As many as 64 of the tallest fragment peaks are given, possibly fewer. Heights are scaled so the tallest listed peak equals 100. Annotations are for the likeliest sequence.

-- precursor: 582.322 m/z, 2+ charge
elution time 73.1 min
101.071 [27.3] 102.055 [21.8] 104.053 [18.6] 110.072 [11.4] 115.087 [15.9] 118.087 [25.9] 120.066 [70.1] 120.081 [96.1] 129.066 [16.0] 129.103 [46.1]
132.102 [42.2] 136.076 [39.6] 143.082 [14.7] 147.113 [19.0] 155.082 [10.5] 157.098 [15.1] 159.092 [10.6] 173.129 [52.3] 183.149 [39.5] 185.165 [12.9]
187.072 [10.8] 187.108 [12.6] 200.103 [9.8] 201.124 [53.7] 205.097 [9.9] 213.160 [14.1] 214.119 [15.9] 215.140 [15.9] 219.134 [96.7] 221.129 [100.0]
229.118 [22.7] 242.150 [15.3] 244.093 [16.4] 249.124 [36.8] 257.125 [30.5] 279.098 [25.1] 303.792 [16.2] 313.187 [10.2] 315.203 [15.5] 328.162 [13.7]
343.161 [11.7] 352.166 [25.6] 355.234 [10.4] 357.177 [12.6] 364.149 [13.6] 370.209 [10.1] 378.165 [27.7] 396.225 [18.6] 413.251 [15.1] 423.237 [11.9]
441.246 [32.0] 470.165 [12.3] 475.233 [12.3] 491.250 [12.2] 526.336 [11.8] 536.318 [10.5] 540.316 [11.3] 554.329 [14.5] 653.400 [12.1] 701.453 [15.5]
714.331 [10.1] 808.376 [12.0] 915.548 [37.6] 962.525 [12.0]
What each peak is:
120.07,y1 +T
129.07,b2 +GA
200.10,b3 +A
257.13,b4 +G
328.16,b5 +A
441.25,b6 +L
554.33,b7 +L
653.40,b8 +V
102.06,y1-H2O
215.14,y2-H2O
423.24,b6-H2O
536.32,b7-H2O
101.07,a2
413.25,a6
526.34,a7
242.15,internal-GAL
313.19,internal-AGAL
355.23,internal-GALL
378.17,internal-VYD
491.25,internal-LVYD
136.08,Imm-Y
Proposed peptide: GAAGALLVYDIT
ID confidence: secure
Calculated mass: 1162.6234 Da
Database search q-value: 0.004
Protein match: Ras-related protein Rab-2 (LOC116298756, A0A6P8ID22)
Order taken from the database: G1-A2, Y9-I11

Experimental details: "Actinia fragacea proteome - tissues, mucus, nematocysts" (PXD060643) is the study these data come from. The sample comes from Actinia fragacea. The digestion used trypsin. Instrument: Q Exactive HF (fragmentation by HCD).